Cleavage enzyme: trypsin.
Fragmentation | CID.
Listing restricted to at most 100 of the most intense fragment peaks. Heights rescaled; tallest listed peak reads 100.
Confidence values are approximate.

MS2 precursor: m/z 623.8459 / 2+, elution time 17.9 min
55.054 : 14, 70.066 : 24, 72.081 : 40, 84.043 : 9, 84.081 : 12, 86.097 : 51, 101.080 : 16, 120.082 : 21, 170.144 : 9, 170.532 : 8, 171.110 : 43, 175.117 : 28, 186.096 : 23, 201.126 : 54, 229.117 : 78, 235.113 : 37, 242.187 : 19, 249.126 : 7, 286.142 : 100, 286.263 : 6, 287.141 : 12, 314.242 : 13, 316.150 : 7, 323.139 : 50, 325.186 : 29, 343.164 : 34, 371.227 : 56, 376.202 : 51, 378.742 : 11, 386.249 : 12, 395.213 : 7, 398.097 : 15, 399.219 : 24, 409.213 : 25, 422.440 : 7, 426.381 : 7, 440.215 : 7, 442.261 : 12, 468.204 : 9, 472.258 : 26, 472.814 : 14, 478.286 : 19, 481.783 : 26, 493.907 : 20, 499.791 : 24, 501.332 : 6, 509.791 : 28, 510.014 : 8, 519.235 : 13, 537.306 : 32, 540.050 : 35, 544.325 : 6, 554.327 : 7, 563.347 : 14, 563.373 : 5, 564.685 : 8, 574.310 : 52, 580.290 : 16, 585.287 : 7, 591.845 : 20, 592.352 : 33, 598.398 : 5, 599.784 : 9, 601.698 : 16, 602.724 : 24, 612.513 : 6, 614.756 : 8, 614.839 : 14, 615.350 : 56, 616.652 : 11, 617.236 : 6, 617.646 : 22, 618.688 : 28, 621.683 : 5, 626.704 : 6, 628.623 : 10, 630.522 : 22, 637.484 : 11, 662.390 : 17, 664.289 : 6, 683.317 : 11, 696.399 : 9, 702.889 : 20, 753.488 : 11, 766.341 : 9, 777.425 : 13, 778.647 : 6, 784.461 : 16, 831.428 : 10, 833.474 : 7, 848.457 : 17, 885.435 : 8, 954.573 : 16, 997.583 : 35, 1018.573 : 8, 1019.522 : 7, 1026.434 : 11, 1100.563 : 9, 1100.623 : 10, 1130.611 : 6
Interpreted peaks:
175.117 y1 +R
662.390 y5
777.425 y6 +D
848.457 y7 +A
1018.573 y9 +GL
509.791 y9^2+
574.310 y10^2+ +E
229.117 b2 +VE
286.142 b3 +G
399.219 b4 +L
585.287 b6 +AD
386.249 y3-CH4SO
598.398 y5-CH4SO
784.461 y7-CH4SO
831.428 y7-NH3
954.573 y9-CH4SO
201.126 a2
371.227 a4
591.845 precursor-CH4SO^2+
614.839 precursor-H2O^2+
72.081 imm. V
84.043 imm. E-H2O
84.081 imm. K-NH3
86.097 imm. L/I
Candidates, best first:
  VEGLADVIM[+15.9949]KR, confident, 99%
Elemental formula: C53H95N15O17S | Monoisotopic mass: 1245.6751 Da | Precursor error: +1.7 ppm | Explained intensity: 36% | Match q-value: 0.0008 | Observed mass: 1245.677 Da | Residues the ladder does not order: V7-K10